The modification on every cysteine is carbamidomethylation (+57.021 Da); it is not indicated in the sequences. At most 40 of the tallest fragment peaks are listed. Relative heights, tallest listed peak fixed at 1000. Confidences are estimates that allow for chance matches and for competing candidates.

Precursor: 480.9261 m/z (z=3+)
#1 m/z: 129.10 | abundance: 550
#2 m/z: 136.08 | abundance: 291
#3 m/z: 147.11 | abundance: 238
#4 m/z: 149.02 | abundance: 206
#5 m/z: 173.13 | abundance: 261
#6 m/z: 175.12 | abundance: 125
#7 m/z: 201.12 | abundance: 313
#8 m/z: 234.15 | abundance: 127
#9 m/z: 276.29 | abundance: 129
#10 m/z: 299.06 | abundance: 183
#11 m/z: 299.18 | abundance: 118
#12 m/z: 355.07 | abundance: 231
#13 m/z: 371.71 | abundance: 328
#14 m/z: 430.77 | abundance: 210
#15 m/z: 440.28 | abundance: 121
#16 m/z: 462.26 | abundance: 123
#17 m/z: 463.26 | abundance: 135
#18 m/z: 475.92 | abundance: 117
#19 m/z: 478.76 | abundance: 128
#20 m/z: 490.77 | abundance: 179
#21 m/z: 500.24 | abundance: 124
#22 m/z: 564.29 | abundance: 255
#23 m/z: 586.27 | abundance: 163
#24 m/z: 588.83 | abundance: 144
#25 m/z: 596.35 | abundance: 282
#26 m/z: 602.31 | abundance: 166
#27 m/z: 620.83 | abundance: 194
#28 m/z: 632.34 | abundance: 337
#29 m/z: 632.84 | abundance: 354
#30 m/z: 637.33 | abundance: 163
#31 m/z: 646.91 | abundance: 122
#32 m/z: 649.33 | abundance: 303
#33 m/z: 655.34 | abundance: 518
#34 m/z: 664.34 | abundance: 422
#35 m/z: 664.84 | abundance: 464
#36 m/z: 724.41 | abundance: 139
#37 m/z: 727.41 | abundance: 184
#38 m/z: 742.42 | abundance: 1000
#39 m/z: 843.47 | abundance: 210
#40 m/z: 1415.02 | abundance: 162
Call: LSIM[+15.9949]HTPSARPSK
How sure: confident
Modified residues: oxidation on M4
Formula: C61H105N19O19S
Calculated monoisotopic mass: 1439.7555 Da
Share of listed intensity explained: 61%
Backbone bonds with an ion: 8 of 12
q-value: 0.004
Organism: Candida albicans
Neutral mass: 1439.756 Da
Residues whose order the peaks leave open: P7-P11
Ion assignments: y1 147.11, y2 234.15, y7 742.42, y7++ 371.71, y8 843.47, y9++ 490.77, y10++ 564.29, y11++ 620.83, y12++ 664.34, b2 201.12, y1-H2O 129.10, y7-H2O 724.41, y11-CH4SO++ 588.83, y12-CH4SO++ 632.34, y12-H2O++ 655.34, a2 173.13, y12-CH4SO++ 13C 632.84, y12++ 13C 664.84

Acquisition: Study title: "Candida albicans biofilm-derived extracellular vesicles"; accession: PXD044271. Sample from Candida albicans. Proteomic identification of proteins carried by extracellular vesicles isolated from 48-h biofilms of Candida albicans, used to study the vesicles' roles in caspofungin tolerance, biofilm detachment and proteolytic activity. The deposited run covers vesicles from strain SC5314. Peptides were produced with trypsin as the protease. The instrument used was Q Exactive HF.